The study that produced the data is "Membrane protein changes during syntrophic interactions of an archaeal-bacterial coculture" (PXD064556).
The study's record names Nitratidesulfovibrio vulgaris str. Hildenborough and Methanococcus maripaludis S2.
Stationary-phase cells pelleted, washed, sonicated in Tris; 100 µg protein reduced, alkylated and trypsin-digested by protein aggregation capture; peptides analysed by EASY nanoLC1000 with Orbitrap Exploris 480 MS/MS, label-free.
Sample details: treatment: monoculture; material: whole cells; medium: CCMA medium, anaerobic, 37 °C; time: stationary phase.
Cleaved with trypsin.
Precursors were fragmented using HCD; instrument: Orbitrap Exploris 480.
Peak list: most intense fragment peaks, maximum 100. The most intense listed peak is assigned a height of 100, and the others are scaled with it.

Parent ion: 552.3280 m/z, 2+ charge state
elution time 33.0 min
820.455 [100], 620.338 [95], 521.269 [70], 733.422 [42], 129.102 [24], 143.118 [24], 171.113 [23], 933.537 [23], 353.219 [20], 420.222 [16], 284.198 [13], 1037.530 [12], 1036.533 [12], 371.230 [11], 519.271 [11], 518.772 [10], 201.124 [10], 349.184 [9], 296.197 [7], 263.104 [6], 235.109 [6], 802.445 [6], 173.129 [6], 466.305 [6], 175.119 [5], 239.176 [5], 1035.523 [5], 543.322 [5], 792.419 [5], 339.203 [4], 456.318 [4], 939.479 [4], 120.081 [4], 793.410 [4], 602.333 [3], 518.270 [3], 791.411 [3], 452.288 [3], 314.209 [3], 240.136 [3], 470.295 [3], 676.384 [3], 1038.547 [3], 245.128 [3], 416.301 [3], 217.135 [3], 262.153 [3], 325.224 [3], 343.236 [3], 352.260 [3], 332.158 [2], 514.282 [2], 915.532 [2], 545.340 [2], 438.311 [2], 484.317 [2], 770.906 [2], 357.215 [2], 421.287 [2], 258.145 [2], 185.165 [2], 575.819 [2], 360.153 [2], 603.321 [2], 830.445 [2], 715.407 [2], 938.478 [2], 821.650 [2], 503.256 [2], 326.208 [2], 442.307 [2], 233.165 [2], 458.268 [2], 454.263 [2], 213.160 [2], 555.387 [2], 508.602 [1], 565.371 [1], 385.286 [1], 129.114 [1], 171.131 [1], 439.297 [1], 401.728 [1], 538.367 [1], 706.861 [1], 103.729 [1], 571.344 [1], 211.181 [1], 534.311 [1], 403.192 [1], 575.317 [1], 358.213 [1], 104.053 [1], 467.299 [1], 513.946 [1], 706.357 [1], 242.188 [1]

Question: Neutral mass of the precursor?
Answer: The calculation (m/z − 1.00728) × 2 returns 1102.641 Da.

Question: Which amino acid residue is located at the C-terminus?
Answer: R, that is, arginine.

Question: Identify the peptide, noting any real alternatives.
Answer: GLLSLVTASSR
Probability: 99%

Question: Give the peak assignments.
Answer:
* 820.455 = y8
* 620.338 = y6
* 521.269 = y5
* 733.422 = y7
* 143.118 = a2
* 171.113 = b2
* 933.537 = y9
* 353.219 = b4-H2O
* 420.222 = y4
* 284.198 = b3
* 371.230 = b4
* 201.124 = internal-LS
* 349.184 = y3
* 296.197 = internal-LLS-H2O
* 802.445 = y8-H2O
* 173.129 = internal-LS-CO
* 466.305 = b5-H2O
* 175.119 = y1
* 543.322 = prec-H2O(2+)
* 456.318 = a5
* 602.333 = y6-H2O
* 314.209 = internal-LLS
* 245.128 = y2-NH3
* 262.153 = y2
* 343.236 = a4
* 332.158 = y3-NH3
* 915.532 = y9-H2O
* 484.317 = b5
* 185.165 = internal-LV-CO
* 715.407 = y7-H2O
* 503.256 = y5-H2O
* 458.268 = y9-H2O(2+)
* 213.160 = internal-LV
* 565.371 = b6-H2O
* 129.114 = imm(R)
* 401.728 = y8-H2O(2+)
* 403.192 = y4-NH3
* 358.213 = y7-H2O(2+)
Likely co-fragmented peptide: IKDFLPFDMEKLR, 3+, precursor 551.30. Ions: b2 242.188, b3 357.215, y3 416.301, y4 545.340, y5 676.384, y6 791.411, y7 938.478